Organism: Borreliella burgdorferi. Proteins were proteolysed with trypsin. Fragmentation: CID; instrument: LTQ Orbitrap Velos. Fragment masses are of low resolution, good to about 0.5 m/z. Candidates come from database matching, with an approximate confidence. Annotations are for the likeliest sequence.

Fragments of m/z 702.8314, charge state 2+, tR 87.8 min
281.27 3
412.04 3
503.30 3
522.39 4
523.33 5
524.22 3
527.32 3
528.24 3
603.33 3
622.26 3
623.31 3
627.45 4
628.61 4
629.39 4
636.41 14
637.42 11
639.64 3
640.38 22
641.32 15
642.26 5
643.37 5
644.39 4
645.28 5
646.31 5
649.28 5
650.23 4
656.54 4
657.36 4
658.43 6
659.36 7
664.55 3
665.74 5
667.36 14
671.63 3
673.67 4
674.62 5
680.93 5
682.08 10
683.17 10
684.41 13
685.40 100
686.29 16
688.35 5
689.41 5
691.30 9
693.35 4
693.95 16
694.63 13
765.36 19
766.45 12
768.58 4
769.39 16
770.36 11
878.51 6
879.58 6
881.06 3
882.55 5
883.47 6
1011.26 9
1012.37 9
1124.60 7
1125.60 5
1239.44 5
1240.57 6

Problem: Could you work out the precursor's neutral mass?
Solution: 1403.648 Da, calculated as (m/z − 1.00728) × 2.

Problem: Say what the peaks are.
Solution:
ion	m/z
y2	281.27
y4	523.33
y5	636.41
y6	765.36
y7	878.51
b5	527.32
b6	640.38
b7	769.39
b8	882.55
b10	1124.60
b6-18	622.26
precursor-18^2	693.95
precursor-17^2	694.63
y6 13C	766.45
b10 13C	1125.60

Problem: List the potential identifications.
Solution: ENPADLELELDF
Match confidence: confident